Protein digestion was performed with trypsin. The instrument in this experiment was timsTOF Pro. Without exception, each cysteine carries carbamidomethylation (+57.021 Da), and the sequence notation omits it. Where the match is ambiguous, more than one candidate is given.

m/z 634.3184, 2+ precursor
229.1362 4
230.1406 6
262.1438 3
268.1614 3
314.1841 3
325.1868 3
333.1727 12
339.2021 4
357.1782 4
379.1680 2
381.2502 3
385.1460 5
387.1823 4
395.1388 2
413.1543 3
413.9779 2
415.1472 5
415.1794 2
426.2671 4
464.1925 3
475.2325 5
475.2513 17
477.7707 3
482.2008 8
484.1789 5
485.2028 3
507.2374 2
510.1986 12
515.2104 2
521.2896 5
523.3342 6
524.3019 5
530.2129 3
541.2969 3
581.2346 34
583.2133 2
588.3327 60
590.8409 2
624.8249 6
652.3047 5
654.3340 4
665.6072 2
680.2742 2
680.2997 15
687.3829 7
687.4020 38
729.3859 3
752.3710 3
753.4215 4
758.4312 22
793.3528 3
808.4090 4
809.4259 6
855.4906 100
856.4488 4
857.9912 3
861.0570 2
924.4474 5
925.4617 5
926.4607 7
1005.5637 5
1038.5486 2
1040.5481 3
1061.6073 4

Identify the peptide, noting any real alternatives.
  (pyro)-QDWPAVIAAADK, firm, 99%

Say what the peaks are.
262.1438 -> y2; 333.1727 -> y3; 475.2513 -> y5; 588.3327 -> y6; 687.4020 -> y7; 758.4312 -> y8; 855.4906 -> y9; 521.2896 -> y10^2; 510.1986 -> b4; 581.2346 -> b5; 680.2997 -> b6; 387.1823 -> y4-17; 395.1388 -> b3-18; 385.1460 -> a3; 482.2008 -> a4; 652.3047 -> a6; 381.2502 -> int(PAVI)

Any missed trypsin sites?
Missed sites: 0.

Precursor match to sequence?
Calculated m/z 634.3195 implies an error of -1.7 ppm.

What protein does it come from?
Tetratricopeptide TPR_2 repeat protein (Amuc_0544, B2UP12), residues 921 to 932.